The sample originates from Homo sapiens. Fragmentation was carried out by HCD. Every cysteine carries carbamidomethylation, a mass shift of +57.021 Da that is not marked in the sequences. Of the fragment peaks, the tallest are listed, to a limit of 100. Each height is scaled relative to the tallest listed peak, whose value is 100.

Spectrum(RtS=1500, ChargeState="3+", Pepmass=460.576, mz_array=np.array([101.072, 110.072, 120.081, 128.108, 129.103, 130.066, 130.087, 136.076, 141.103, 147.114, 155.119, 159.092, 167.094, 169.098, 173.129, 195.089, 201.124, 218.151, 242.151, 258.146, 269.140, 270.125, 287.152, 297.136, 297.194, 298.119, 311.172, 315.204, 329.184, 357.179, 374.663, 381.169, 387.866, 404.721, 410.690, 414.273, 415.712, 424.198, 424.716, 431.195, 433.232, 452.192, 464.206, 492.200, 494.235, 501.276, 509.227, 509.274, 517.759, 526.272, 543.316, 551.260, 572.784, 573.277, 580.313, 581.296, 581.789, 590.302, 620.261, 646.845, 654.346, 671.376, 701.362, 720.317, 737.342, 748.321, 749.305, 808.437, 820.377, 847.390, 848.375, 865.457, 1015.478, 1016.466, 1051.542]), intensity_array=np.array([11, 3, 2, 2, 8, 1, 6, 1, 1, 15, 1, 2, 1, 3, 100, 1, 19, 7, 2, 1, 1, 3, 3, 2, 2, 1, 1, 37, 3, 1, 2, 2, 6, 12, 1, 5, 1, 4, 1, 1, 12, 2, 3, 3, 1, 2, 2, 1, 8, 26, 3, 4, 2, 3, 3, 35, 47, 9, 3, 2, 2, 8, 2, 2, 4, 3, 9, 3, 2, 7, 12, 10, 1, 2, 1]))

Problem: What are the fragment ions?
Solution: {"147.114": "y1 +K", "218.151": "y2 +A", "315.204": "y3 +P", "414.273": "y4 +V", "543.316": "y5 +E", "671.376": "y6 +Q", "808.437": "y7 +H", "404.721": "y7^2", "865.457": "y8 +G", "433.232": "y8^2", "1051.542": "y9 +W", "526.272": "y9^2", "590.302": "y10^2 +Q", "646.845": "y11^2 +L", "201.124": "b2 +SL", "329.184": "b3 +Q", "581.789": "b10^2", "129.103": "y1-H2O", "130.087": "y1-NH3", "297.194": "y3-H2O", "654.346": "y6-NH3", "424.716": "y8-NH3^2", "517.759": "y9-NH3^2", "581.296": "y10-H2O^2", "311.172": "b3-H2O", "820.377": "b7-NH3", "410.690": "b7-NH3^2", "572.784": "b10-H2O^2", "573.277": "b10-NH3^2", "173.129": "a2", "141.103": "internal-PA-CO", "167.094": "internal-GH-CO", "169.098": "internal-PA", "195.089": "internal-GH", "242.151": "internal-LQ", "357.179": "internal-QEV", "381.169": "internal-WGH", "452.192": "internal-GHQE", "494.235": "internal-HQEV", "509.227": "internal-QWGH", "101.072": "Imm-Q", "110.072": "Imm-H", "159.092": "Imm-W"}

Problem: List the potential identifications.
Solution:
#1 SLQWGHQEVPAK, firm, 99%

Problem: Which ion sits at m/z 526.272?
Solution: Peak at m/z 526.272, assigned y9^2: the last 9 residues (WGHQEVPAK), charge 2+.

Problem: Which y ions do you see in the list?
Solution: y1, y2, y3, y4, y5, y6, y7, y8, y9, y10 and y11.

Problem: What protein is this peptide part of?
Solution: Acyl-coenzyme A synthetase ACSM2A, mitochondrial (ACSM2A, Q08AH3), residues 32 to 43 (not unique: other genes encoding it, 1).

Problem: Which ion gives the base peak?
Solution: m/z: 173.129 | Ion: a2 | Description: the first 2 residues (SL), charge 1+, minus CO